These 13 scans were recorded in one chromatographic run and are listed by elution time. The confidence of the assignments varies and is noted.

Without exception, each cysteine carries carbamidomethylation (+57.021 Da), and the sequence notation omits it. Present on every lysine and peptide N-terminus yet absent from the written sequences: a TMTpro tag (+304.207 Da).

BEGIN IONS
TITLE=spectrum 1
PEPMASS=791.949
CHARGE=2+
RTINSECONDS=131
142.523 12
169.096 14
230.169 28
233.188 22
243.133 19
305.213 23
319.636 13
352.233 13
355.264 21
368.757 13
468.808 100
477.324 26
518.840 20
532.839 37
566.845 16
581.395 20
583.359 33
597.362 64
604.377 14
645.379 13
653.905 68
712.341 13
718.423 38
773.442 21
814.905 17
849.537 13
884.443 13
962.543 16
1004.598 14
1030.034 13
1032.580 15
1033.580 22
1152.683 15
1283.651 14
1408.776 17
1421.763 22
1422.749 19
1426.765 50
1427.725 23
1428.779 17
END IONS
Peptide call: none found

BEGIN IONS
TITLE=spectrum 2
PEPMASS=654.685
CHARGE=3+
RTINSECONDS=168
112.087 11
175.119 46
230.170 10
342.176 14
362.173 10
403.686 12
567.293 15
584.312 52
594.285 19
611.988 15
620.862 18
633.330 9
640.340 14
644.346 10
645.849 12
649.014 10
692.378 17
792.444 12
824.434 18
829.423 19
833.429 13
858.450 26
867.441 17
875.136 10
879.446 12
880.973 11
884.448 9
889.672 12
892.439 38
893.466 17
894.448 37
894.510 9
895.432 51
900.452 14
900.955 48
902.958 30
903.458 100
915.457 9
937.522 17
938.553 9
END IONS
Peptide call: unidentified

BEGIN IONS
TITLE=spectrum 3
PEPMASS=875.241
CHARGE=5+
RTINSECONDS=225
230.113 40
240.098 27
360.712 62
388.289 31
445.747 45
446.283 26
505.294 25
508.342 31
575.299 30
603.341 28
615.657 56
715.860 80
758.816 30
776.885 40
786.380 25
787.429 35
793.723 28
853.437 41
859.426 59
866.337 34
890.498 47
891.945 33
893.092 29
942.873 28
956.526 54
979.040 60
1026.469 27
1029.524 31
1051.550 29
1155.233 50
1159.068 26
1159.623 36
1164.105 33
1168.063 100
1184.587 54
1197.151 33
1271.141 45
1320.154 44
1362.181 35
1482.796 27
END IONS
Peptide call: unassigned

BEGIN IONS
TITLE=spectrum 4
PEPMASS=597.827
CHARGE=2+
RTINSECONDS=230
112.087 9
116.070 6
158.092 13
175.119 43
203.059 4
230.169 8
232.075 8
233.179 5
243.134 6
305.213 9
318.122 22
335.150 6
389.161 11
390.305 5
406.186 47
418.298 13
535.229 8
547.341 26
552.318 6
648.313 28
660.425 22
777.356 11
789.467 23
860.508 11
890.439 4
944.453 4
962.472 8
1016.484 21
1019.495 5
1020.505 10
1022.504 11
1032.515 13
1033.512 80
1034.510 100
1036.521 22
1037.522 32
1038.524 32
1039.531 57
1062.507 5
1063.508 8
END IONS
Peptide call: ELLEACR
Match probability: 50%
Next best: LELEACR (30%)
Two adjacent residues could be the other way round.
Fragment assignments (top candidate):
- R-NH3 immonium, 112.087
- y1-NH3, 158.092
- y1, 175.119
- cleaved tag, 305.213
- y2-NH3, 318.122
- y2, 335.150
- y3-NH3, 389.161
- y3, 406.186
- y4, 535.229
- b2, 547.341
- y5, 648.313
- b3, 660.425
- b4, 789.467
- b5, 860.508

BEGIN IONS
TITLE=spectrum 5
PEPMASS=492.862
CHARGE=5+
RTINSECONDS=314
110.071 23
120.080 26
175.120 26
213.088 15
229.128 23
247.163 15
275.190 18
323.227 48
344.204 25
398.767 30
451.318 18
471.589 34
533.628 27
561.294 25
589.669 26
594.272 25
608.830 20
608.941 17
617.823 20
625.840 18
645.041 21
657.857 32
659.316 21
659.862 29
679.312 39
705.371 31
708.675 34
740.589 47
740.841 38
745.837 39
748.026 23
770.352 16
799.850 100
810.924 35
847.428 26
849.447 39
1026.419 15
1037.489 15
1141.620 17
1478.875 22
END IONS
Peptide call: unassigned

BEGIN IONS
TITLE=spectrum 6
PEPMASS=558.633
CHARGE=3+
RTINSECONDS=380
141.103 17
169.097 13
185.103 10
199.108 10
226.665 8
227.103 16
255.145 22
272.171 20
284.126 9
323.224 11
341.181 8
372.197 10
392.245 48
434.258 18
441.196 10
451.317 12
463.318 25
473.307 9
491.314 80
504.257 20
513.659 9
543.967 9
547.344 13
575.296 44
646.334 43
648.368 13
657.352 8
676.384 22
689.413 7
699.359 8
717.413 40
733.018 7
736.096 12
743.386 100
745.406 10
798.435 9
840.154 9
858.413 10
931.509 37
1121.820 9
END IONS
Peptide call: SVPEVDPAATMPR
Match probability: 99%
Protein match: TOM1-like protein 2 (TOM1L2, Q6ZVM7)
Fragment assignments:
- internal-PA-CO, 141.103
- internal-PA, 169.097
- internal-PE-CO, 199.108
- internal-PE, 227.103
- y2-NH3, 255.145
- y2, 272.171
- internal-DPA, 284.126
- internal-PAAT, 341.181
- y7++, 372.197
- b1, 392.245
- internal-PEVD, 441.196
- a2, 463.318
- b2-H2O, 473.307
- b2, 491.314
- y4, 504.257
- y5, 575.296
- y6, 646.334
- a4, 689.413
- b4, 717.413
- y7, 743.386
- y8, 858.413
- b6, 931.509

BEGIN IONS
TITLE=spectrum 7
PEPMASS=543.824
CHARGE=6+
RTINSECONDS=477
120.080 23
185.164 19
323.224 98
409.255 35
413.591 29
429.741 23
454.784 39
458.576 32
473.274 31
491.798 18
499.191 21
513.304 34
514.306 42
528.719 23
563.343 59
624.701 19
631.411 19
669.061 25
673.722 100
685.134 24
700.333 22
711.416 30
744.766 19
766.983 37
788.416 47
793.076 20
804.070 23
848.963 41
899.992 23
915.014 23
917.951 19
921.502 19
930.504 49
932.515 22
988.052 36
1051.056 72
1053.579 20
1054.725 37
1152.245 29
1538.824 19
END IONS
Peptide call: unidentified

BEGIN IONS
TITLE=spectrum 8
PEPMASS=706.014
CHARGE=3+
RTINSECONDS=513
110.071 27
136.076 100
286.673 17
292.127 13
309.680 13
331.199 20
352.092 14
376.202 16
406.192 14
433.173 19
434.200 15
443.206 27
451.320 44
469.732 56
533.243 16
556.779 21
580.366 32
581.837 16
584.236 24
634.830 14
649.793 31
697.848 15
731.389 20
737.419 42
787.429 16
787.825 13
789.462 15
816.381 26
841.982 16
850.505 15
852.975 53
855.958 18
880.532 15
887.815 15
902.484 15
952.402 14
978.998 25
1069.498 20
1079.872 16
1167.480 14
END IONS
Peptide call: STPFIVPSS[Phospho]PTEQEGR
Match probability: 45%
Fragment assignments:
- y8-H3PO4++, 443.206
- y10++, 584.236
- b4, 737.419
- y7, 816.381
- b5, 850.505
- y10-H3PO4, 1069.498
- y10, 1167.480

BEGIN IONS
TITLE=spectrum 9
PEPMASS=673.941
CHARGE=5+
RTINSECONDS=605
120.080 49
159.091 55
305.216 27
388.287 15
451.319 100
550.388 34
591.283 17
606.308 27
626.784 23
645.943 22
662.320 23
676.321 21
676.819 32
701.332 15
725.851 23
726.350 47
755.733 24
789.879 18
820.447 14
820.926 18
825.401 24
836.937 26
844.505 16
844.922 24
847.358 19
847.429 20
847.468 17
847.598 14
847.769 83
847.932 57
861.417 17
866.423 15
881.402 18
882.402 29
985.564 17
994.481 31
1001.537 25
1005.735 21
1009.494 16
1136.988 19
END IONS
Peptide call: no reliable match

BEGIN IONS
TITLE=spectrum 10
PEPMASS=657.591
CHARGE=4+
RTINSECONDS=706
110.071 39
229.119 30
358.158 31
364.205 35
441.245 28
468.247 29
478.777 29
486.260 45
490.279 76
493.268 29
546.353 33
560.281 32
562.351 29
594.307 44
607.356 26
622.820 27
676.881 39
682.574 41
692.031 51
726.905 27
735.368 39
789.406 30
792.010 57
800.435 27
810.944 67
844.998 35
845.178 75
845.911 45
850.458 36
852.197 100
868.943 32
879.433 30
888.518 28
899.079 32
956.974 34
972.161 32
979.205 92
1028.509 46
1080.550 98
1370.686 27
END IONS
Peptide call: EVLLLHNNDQDNALEDLMAR
Match probability: 60%
Fragment assignments:
- H immonium, 110.071
- y4, 490.279
- b7++, 562.351
- b9++, 676.881
- b11-H2O++, 789.406

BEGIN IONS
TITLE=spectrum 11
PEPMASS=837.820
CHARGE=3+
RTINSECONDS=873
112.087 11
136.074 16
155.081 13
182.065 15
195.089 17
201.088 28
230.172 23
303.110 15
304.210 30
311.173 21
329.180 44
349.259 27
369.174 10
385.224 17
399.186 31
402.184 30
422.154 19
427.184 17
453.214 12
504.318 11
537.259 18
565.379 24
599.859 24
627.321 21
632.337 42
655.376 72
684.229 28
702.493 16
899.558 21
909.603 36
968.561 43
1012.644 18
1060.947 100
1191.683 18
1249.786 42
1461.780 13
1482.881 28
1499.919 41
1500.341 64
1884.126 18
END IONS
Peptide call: CYLLSAPGPHVLLLVTQLGR
Match probability: 50%
Fragment assignments:
- R-NH3 immonium, 112.087
- Y immonium, 136.074
- y6-H2O, 655.376
- y8, 899.558
- y9, 1012.644
- y14-NH3, 1482.881
- y14, 1499.919
- y18, 1884.126

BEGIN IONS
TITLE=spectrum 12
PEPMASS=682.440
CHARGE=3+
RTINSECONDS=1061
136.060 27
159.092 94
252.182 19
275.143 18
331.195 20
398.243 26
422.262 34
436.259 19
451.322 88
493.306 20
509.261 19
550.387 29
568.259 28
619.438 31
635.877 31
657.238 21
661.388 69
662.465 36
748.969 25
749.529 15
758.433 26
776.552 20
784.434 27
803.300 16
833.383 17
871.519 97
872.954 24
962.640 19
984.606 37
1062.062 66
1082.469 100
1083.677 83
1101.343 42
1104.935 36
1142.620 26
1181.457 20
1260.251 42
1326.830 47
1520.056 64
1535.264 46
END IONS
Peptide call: ENLPLIVWLLVK
Match probability: 99%
Protein match: Dolichol-phosphate mannosyltransferase subunit 1 (DPM1, O60762)
Fragment assignments:
- W immonium, 159.092
- y1, 451.322
- y2, 550.387
- b3, 661.388
- b4, 758.433
- y4, 776.552
- b5, 871.519
- y5, 962.640
- b6, 984.606
- b7, 1083.677

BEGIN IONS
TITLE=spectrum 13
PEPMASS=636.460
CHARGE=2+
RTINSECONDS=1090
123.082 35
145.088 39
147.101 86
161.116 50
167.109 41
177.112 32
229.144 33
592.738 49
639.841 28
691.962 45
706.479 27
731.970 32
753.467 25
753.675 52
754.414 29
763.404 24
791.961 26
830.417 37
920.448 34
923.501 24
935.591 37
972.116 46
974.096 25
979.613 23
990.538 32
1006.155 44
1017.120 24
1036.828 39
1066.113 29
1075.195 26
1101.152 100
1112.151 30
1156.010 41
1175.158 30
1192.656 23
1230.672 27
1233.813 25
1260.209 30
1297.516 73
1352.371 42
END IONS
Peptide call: not identified

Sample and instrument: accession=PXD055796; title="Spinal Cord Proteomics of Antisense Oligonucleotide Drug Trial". The sample under study is from Homo sapiens. Conditions of this sample: run type: fraction series; material: spinal cord tissue; extract: high-pH reversed-phase peptide fraction; fraction: 62. Enzymatic digestion was performed using trypsin. Tandem mass spectra were obtained on Orbitrap Astral by means of HCD fragmentation.